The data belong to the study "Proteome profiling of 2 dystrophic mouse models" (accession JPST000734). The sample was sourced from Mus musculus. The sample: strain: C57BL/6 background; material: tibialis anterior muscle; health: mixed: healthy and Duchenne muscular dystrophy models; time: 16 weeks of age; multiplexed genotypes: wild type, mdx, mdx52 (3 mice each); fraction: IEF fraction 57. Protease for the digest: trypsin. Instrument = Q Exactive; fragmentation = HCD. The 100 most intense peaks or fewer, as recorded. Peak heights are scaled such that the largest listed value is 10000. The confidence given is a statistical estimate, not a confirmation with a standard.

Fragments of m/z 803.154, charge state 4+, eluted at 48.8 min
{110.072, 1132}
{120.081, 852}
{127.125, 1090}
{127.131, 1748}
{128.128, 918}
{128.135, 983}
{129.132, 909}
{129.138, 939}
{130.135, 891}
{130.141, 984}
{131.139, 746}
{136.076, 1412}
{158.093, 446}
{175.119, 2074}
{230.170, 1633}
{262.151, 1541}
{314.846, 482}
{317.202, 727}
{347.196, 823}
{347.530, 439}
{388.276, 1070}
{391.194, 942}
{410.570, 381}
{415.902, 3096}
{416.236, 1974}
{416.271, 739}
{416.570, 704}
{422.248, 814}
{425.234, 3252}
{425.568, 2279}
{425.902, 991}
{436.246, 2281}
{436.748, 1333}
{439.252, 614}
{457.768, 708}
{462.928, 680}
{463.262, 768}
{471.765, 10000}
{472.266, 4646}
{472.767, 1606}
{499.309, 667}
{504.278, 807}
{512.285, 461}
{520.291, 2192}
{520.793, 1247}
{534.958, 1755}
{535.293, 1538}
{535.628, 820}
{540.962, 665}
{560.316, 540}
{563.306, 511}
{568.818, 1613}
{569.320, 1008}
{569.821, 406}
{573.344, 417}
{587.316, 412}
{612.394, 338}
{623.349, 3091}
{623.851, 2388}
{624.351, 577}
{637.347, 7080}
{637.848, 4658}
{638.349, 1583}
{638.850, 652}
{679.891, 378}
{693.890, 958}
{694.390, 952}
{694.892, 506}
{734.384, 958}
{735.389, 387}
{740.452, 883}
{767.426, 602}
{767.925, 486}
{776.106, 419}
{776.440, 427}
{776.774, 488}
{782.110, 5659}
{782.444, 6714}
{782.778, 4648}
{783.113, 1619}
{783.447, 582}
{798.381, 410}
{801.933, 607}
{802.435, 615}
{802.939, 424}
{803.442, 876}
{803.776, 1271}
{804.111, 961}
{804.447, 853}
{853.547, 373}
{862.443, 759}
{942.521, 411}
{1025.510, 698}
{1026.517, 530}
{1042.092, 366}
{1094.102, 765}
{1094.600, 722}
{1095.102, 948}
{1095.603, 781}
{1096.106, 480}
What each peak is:
ion	m/z
y1 +R	175.119
y3 +TD	391.194
y4 +L	504.278
y6 +FM[Oxidation]	798.381
b4^2	436.246
b5 +A	942.521
b5^2	471.765
b5^3	314.846
b6^2 +P	520.291
b6^3	347.196
b7^2 +P	568.818
b8^2 +H	637.347
b8^3	425.234
b9^2 +I	693.890
b9^3	462.928
b10^2 +F	767.426
b11^3 +S	540.962
y1-NH3	158.093
y5-CH4SO	587.316
y6-CH4SO	734.384
y7-CH4SO	862.443
y8-CH4SO	1025.510
imm H	110.072
imm F	120.081
imm Y	136.076
tag ion	230.170
reporter ion	127.125
reporter ion	127.131
reporter ion	128.128
reporter ion	128.135
reporter ion	129.132
reporter ion	129.138
reporter ion	130.135
reporter ion	130.141
reporter ion	131.139
b6^3 13C	347.530
b8^3 13C	425.568
b8^3 13C2	425.902
b4^2 13C	436.748
b9^3 13C	463.262
b5^2 13C	472.266
b5^2 13C2	472.767
b6^2 13C	520.793
b7^2 13C	569.320
b7^2 13C2	569.821
b8^2 13C	637.848
b8^2 13C2	638.349
b8^2 13C3	638.850
b9^2 13C	694.390
b9^2 13C2	694.892
y6-CH4SO 13C	735.389
b10^2 13C	767.925
y8-CH4SO 13C	1026.517
Candidate: [TMT6plex]-K[Succinyl]RQEAPPHIFSISDNAYQFM[Oxidation]LTDR
Certainty: strong
Monoisotopic mass: 3208.5814 Da
Intensity explained: 57%
Cleavages seen: 12 of 23
Precursor neutral mass: 3208.587 Da
Order not shown by the fragments: K1-E4, I12-Q18, F19-M20, T22-D23